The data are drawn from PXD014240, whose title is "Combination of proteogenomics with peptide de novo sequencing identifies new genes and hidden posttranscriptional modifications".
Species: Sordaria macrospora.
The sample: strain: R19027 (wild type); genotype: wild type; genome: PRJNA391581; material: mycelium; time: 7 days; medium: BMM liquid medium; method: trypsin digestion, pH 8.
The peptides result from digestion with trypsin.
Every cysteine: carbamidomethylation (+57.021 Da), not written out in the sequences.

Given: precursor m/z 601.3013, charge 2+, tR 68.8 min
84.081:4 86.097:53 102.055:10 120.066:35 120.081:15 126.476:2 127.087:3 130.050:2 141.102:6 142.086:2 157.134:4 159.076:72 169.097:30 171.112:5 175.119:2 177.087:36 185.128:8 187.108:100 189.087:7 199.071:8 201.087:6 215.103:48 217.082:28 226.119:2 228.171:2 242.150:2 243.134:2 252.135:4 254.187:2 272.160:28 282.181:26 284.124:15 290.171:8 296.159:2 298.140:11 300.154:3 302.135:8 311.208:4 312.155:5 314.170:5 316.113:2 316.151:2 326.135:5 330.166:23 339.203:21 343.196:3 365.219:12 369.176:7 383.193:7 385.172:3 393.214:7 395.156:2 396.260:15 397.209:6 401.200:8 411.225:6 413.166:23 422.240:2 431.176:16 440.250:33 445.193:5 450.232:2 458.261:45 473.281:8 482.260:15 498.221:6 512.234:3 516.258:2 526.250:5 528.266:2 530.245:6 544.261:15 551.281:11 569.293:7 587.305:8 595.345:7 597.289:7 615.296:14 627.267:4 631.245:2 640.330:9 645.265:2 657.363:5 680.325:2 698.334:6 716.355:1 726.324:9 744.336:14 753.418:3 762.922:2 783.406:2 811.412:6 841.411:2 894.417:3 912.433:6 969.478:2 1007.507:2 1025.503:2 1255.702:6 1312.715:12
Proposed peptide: DVSELAEPALGT
Chance of being right: 0.99
Also possible: none in contention
Modified residues: none | Chemical formula: C51H84N12O21 | Monoisotopic mass: 1200.5874 Da | Precursor mass error: +0.5 ppm | Explained intensity: 79% | Bonds covered: 9 of 11 | Source protein: C3H1-type domain-containing protein (SMACR_02479, A0A8S8ZN03) | Position in protein: 346-357 | Species: Sordaria macrospora
Assigned peaks: [(120.07, "y1 +T"), (177.09, "y2 +G"), (290.17, "y3 +L"), (458.26, "y5 +PA"), (587.31, "y6 +E"), (215.10, "b2 +DV"), (302.14, "b3 +S"), (431.18, "b4 +E"), (544.26, "b5 +L"), (615.30, "b6 +A"), (744.34, "b7 +E"), (912.43, "b9 +PA"), (1025.50, "b10 +L"), (102.06, "y1-H2O"), (159.08, "y2-H2O"), (272.16, "y3-H2O"), (343.20, "y4-H2O"), (440.25, "y5-H2O"), (569.29, "y6-H2O"), (640.33, "y7-H2O"), (753.42, "y8-H2O"), (969.48, "y10-H2O"), (284.12, "b3-H2O"), (413.17, "b4-H2O"), (526.25, "b5-H2O"), (597.29, "b6-H2O"), (726.32, "b7-H2O"), (894.42, "b9-H2O"), (1007.51, "b10-H2O"), (187.11, "a2"), (141.10, "PA-CO internal"), (157.13, "LA-CO internal"), (169.10, "PA internal"), (171.11, "LG internal"), (185.13, "LA internal"), (189.09, "SE-CO internal"), (199.07, "SE-H2O internal"), (201.09, "AE internal"), (217.08, "SE internal"), (242.15, "ALG internal"), (243.13, "EL internal"), (282.18, "PAL internal"), (296.16, "ELA-H2O internal"), (298.14, "AEP internal"), (312.16, "SEL-H2O internal"), (314.17, "ELA internal"), (316.15, "VSE internal"), (330.17, "SEL internal"), (339.20, "PALG internal"), (369.18, "AEPA internal"), (401.20, "SELA internal"), (411.23, "LAEP internal"), (86.10, "immonium L/I")]